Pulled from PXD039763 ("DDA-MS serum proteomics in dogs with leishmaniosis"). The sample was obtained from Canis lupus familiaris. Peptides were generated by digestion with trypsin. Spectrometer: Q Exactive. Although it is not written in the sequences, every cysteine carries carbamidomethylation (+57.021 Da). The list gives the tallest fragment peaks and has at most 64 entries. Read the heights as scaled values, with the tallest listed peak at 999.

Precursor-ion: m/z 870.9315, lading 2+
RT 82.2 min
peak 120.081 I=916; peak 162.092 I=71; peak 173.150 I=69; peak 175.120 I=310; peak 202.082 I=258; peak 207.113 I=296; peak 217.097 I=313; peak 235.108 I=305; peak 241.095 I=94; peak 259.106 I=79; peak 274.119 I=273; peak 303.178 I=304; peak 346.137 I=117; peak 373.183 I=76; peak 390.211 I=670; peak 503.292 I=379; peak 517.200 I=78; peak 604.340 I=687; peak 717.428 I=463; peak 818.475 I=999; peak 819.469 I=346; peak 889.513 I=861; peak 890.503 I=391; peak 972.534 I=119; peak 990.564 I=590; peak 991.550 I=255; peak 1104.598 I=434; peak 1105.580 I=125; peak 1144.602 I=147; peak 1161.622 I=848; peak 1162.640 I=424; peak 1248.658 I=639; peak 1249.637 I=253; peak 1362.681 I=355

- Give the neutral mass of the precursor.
  M = (m/z − 1.00728) × 2 = 1739.848 Da.

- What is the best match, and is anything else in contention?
  FSGSNSGNTATLTISGAR
Assignment confidence: 99%
Other candidates: n/a

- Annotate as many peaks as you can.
  Imm-F = 120.081, y1+ = 175.120, internal SN = 202.082, a2+ = 207.113, b2-H2O+ = 217.097, b2+ = 235.108, internal GSN-H2O = 241.095, internal GSN = 259.106, b3-H2O+ = 274.119, y3+ = 303.178, internal SGSN = 346.137, y4-NH3+ = 373.183, y4+ = 390.211, y5+ = 503.292, y6+ = 604.340, y7+ = 717.428, y8+ = 818.475, y9+ = 889.513, y10+ = 990.564, y11+ = 1104.598, y12-NH3+ = 1144.602, y12+ = 1161.622, y13+ = 1248.658

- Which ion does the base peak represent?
  Assignment for m/z 818.475: y8+, i.e. the last 8 residues (TLTISGAR), charge 1+.